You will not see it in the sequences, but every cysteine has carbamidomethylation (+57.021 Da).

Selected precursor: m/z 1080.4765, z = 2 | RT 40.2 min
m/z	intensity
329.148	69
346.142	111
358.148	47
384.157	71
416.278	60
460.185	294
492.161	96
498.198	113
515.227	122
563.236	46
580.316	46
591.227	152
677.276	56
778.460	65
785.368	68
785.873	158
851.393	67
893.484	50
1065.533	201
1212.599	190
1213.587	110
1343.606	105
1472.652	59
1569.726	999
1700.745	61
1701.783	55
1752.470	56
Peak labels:
580.316: y4
778.460: y6
893.484: y7
1065.533: y9
1212.599: y10
1343.606: y11
1472.652: y12
1569.726: y13
785.368: y13^2
1700.745: y14
346.142: b3
460.185: b4
591.227: b5
563.236: a5
329.148: internal DVN
Peptide: MDVNMPEMFGDDVVEYLR 99%
Monoisotopic mass: 2158.9373 Da
Mass error: +0.5 ppm
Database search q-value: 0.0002
Source protein: Response regulator FrzZ (frzZ, Q1D4V4)
Position in protein: 51-68

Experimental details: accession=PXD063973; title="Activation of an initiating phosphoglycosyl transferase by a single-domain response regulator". The sample was prepared from Myxococcus xanthus DK 1622. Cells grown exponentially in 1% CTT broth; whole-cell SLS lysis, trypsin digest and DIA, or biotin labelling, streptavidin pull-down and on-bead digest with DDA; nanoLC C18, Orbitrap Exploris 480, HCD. Sample conditions: strain: DK1622 background; material: cells. The sample was digested using trypsin. MS instrument: Orbitrap Exploris 480 | fragmentation: HCD.